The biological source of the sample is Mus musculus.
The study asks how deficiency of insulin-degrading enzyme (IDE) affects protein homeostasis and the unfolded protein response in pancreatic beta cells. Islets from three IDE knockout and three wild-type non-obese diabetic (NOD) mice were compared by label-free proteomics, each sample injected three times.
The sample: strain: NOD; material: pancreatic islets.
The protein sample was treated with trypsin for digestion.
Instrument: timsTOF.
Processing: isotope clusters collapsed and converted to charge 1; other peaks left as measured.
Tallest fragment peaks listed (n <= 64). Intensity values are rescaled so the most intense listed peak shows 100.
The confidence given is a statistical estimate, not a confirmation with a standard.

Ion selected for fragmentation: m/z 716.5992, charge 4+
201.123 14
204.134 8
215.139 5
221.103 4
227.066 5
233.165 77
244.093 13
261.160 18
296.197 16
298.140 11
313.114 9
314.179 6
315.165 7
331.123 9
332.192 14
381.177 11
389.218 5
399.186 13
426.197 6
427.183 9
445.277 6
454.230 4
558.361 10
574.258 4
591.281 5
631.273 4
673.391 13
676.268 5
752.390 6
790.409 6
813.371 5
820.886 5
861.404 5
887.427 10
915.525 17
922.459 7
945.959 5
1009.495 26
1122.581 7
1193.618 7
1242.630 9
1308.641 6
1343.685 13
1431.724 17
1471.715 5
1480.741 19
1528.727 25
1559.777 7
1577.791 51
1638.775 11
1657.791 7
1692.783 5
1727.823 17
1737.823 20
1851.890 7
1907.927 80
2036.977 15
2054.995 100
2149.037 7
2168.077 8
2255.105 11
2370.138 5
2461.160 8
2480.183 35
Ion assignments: y2 = 204.134; a2 = 233.165; b2 = 261.160; int QDS-H2O = 313.114; y3-NH3 = 315.165; int QDS = 331.123; y3 = 332.192; b3 = 389.218; y4 = 445.277; y5 = 558.361; b5-NH3 = 574.258; b5 = 591.281; y6 = 673.391; b22 3+ = 887.427; y8 = 915.525; y11-H2O = 1242.630; y19-H2O = 2255.105
Candidate peptides:
1. FIQDSIFGLC(cam)PHM(cam)TEDNKDLIQGK [20%]
2. FIQDSIFGLC(cam)PH(cam)MTEDNKDLIQGK [10%]
The site of the modification is ambiguous.
Measured neutral mass: 2862.368 Da